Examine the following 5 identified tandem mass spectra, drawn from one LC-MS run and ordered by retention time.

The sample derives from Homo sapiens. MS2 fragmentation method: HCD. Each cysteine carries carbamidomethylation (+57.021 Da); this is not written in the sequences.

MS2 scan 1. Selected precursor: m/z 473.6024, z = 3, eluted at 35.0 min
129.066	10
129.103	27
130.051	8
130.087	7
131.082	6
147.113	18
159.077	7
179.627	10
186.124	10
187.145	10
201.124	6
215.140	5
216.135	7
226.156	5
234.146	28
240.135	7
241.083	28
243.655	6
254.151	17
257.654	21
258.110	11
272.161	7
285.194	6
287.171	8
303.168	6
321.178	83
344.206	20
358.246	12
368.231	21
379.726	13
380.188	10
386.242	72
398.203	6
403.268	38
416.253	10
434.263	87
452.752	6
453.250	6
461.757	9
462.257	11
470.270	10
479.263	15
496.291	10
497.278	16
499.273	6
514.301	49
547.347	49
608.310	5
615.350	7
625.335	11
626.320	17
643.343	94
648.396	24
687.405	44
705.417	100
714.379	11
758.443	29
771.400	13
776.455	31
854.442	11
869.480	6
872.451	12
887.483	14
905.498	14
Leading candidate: KGTVQEAGTLLSSK
Reliability: 99%
Precursor mass error: +5.4 ppm; Matched intensity: 85%
Peak annotations:
129.066	10	int AG
129.103	27	y1-H2O
130.051	8	unknown
130.087	7	y1-NH3
131.082	6	int GT-CO
147.113	18	y1
159.077	7	int GT
179.627	10	unknown
186.124	10	b2
187.145	10	int TL-CO
201.124	6	int TV
215.140	5	int TL
216.135	7	y2-H2O
226.156	5	unknown
234.146	28	y2
240.135	7	unknown
241.083	28	unknown
243.655	6	unknown
254.151	17	int GTL-H2O
257.654	21	b5 2+
258.110	11	int QE
272.161	7	int GTL
285.194	6	unknown
287.171	8	b3
303.168	6	y3-H2O
321.178	83	y3
344.206	20	y7-H2O 2+
358.246	12	a4
368.231	21	b4-H2O
379.726	13	y8-H2O 2+
380.188	10	unknown
386.242	72	b4
398.203	6	unknown
403.268	38	unknown
416.253	10	y4-H2O
434.263	87	y4
452.752	6	unknown
453.250	6	y9 2+
461.757	9	unknown
462.257	11	unknown
470.270	10	unknown
479.263	15	unknown
496.291	10	b5-H2O
497.278	16	b5-NH3
499.273	6	unknown
514.301	49	b5
547.347	49	y5
608.310	5	unknown
615.350	7	a6
625.335	11	b6-H2O
626.320	17	b6-NH3
643.343	94	b6
648.396	24	y6
687.405	44	y7-H2O
705.417	100	y7
714.379	11	b7
758.443	29	y8-H2O
771.400	13	b8
776.455	31	y8
854.442	11	b9-H2O
869.480	6	unknown
872.451	12	b9
887.483	14	y9-H2O
905.498	14	y9

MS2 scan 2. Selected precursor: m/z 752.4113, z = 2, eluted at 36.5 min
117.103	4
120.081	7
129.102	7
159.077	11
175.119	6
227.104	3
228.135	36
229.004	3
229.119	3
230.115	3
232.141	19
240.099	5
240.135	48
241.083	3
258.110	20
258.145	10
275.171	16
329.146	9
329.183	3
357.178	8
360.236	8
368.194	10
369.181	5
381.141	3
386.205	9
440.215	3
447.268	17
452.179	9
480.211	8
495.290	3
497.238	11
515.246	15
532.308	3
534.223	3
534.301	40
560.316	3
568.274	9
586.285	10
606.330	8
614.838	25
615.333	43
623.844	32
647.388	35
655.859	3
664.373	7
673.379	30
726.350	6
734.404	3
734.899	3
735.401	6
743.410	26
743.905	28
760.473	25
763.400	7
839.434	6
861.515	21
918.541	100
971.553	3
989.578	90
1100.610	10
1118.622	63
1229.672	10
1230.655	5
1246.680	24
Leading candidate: GTVQEAGTLLSSKNV
Reliability: 90%
Precursor mass error: +9.3 ppm; Matched intensity: 83%
Peak annotations:
117.103	4	unknown
120.081	7	unknown
129.102	7	unknown
159.077	11	b2
175.119	6	unknown
227.104	3	unknown
228.135	36	int VQ
229.004	3	unknown
229.119	3	unknown
230.115	3	int AGT
232.141	19	unknown
240.099	5	int QE-H2O
240.135	48	b3-H2O
241.083	3	unknown
258.110	20	int QE
258.145	10	b3
275.171	16	unknown
329.146	9	unknown
329.183	3	unknown
357.178	8	unknown
360.236	8	unknown
368.194	10	b4-H2O
369.181	5	b4-NH3
381.141	3	unknown
386.205	9	b4
440.215	3	unknown
447.268	17	y4
452.179	9	unknown
480.211	8	unknown
495.290	3	y10 2+
497.238	11	b5-H2O
515.246	15	b5
532.308	3	unknown
534.223	3	unknown
534.301	40	y5
560.316	3	unknown
568.274	9	b6-H2O
586.285	10	b6
606.330	8	unknown
614.838	25	y12-H2O 2+
615.333	43	y12-NH3 2+
623.844	32	y12 2+
647.388	35	y6
655.859	3	unknown
664.373	7	y13-H2O 2+
673.379	30	y13 2+
726.350	6	b8-H2O
734.404	3	unknown
734.899	3	unknown
735.401	6	unknown
743.410	26	parent-H2O 2+
743.905	28	parent-NH3 2+
760.473	25	y7
763.400	7	unknown
839.434	6	b9-H2O
861.515	21	y8
918.541	100	y9
971.553	3	y10-H2O
989.578	90	y10
1100.610	10	y11-H2O
1118.622	63	y11
1229.672	10	y12-NH3
1230.655	5	unknown
1246.680	24	y12

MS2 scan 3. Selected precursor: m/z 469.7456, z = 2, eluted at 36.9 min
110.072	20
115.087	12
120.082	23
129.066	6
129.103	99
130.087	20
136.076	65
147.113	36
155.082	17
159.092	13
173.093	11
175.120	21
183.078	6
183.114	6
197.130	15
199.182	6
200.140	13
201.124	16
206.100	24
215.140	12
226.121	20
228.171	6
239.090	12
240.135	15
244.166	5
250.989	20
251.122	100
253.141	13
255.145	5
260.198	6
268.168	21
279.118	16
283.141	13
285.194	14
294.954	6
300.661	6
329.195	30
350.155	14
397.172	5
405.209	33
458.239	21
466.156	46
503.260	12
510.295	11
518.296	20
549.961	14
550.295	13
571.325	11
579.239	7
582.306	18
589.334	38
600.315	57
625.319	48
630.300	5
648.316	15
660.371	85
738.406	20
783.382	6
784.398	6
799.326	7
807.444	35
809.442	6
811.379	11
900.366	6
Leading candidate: MFAALSGNK
Reliability: 99%
Precursor mass error: +8.0 ppm; Matched intensity: 40%
Peak annotations:
110.072	20	unknown
115.087	12	unknown
120.082	23	immonium F
129.066	6	unknown
129.103	99	y1-H2O
130.087	20	y1-NH3
136.076	65	unknown
147.113	36	y1
155.082	17	unknown
159.092	13	unknown
173.093	11	unknown
175.120	21	unknown
183.078	6	unknown
183.114	6	unknown
197.130	15	unknown
199.182	6	unknown
200.140	13	unknown
201.124	16	unknown
206.100	24	unknown
215.140	12	unknown
226.121	20	unknown
228.171	6	unknown
239.090	12	unknown
240.135	15	unknown
244.166	5	unknown
250.989	20	unknown
251.122	100	a2
253.141	13	unknown
255.145	5	unknown
260.198	6	unknown
268.168	21	unknown
279.118	16	b2
283.141	13	unknown
285.194	14	unknown
294.954	6	unknown
300.661	6	unknown
329.195	30	unknown
350.155	14	b3
397.172	5	unknown
405.209	33	y4
458.239	21	unknown
466.156	46	unknown
503.260	12	unknown
510.295	11	unknown
518.296	20	y5
549.961	14	unknown
550.295	13	unknown
571.325	11	y6-H2O
579.239	7	unknown
582.306	18	unknown
589.334	38	y6
600.315	57	unknown
625.319	48	unknown
630.300	5	unknown
648.316	15	unknown
660.371	85	y7
738.406	20	unknown
783.382	6	unknown
784.398	6	unknown
799.326	7	unknown
807.444	35	y8
809.442	6	unknown
811.379	11	unknown
900.366	6	unknown

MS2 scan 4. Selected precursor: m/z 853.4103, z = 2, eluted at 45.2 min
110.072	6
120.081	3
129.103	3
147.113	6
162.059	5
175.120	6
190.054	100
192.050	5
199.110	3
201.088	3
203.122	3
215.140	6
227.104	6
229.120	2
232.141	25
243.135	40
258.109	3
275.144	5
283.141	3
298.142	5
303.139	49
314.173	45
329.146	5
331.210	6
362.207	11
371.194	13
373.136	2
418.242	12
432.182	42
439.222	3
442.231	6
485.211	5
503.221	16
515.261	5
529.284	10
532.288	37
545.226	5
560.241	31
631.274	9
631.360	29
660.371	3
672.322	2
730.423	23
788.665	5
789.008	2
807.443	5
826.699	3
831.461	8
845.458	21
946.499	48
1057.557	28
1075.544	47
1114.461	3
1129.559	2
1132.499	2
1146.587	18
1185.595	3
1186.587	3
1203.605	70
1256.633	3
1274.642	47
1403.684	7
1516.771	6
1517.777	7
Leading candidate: (+42.01)-M(+15.99)LEAGAETDVVNSVGR
Reliability: 99%
Precursor mass error: +4.2 ppm; Matched intensity: 85%
Peak annotations:
110.072	6	unknown
120.081	3	unknown
129.103	3	unknown
147.113	6	unknown
162.059	5	a1
175.120	6	y1
190.054	100	b1
192.050	5	unknown
199.110	3	unknown
201.088	3	int EA
203.122	3	unknown
215.140	6	int LE-CO
227.104	6	unknown
229.120	2	unknown
232.141	25	y2
243.135	40	int LE
258.109	3	int EAG
275.144	5	a2
283.141	3	unknown
298.142	5	unknown
303.139	49	b2
314.173	45	int LEA
329.146	5	int EAGA
331.210	6	y3
362.207	11	unknown
371.194	13	int LEAG
373.136	2	unknown
418.242	12	y4
432.182	42	b3
439.222	3	b4-CH4SO
442.231	6	unknown
485.211	5	b4-H2O
503.221	16	b4
515.261	5	y5-NH3
529.284	10	unknown
532.288	37	y5
545.226	5	unknown
560.241	31	b5
631.274	9	b6
631.360	29	y6
660.371	3	unknown
672.322	2	unknown
730.423	23	y7
788.665	5	unknown
789.008	2	unknown
807.443	5	unknown
826.699	3	unknown
831.461	8	unknown
845.458	21	y8
946.499	48	y9
1057.557	28	unknown
1075.544	47	y10
1114.461	3	unknown
1129.559	2	y11-NH3
1132.499	2	unknown
1146.587	18	y11
1185.595	3	y12-H2O
1186.587	3	y12-NH3
1203.605	70	y12
1256.633	3	y13-H2O
1274.642	47	y13
1403.684	7	y14
1516.771	6	y15
1517.777	7	y15 iso1

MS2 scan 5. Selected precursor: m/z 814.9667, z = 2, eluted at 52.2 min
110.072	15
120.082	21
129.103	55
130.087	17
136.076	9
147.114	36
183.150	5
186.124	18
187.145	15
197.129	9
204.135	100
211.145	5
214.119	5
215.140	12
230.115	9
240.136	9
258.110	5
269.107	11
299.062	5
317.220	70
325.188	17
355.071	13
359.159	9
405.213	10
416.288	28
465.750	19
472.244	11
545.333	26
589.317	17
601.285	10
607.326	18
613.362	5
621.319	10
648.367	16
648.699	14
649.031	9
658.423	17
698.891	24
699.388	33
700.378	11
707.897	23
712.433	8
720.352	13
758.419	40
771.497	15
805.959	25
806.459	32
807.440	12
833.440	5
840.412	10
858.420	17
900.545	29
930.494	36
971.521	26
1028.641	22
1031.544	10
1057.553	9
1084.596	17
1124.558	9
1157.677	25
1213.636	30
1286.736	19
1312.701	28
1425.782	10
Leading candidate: LTQEEKELLEVIGK
Reliability: 90%
Precursor mass error: +9.6 ppm; Matched intensity: 75%
Peak annotations:
110.072	15	unknown
120.082	21	unknown
129.103	55	y1-H2O
130.087	17	y1-NH3
136.076	9	unknown
147.114	36	y1
183.150	5	unknown
186.124	18	y2-H2O
187.145	15	a2
197.129	9	b2-H2O
204.135	100	y2
211.145	5	unknown
214.119	5	unknown
215.140	12	b2
230.115	9	int TQ
240.136	9	unknown
258.110	5	int QE
269.107	11	unknown
299.062	5	unknown
317.220	70	y3
325.188	17	b3-H2O
355.071	13	unknown
359.159	9	int TQE
405.213	10	unknown
416.288	28	y4
465.750	19	unknown
472.244	11	b4
545.333	26	y5
589.317	17	unknown
601.285	10	b5
607.326	18	b10 2+
613.362	5	unknown
621.319	10	unknown
648.367	16	unknown
648.699	14	unknown
649.031	9	unknown
658.423	17	y6
698.891	24	y12-H2O 2+
699.388	33	y12-NH3 2+
700.378	11	unknown
707.897	23	y12 2+
712.433	8	unknown
720.352	13	unknown
758.419	40	y13 2+
771.497	15	y7
805.959	25	parent-H2O 2+
806.459	32	parent-NH3 2+
807.440	12	unknown
833.440	5	unknown
840.412	10	b7-H2O
858.420	17	b7
900.545	29	y8
930.494	36	unknown
971.521	26	b8
1028.641	22	y9
1031.544	10	unknown
1057.553	9	unknown
1084.596	17	b9
1124.558	9	unknown
1157.677	25	y10
1213.636	30	b10
1286.736	19	y11
1312.701	28	b11
1425.782	10	b12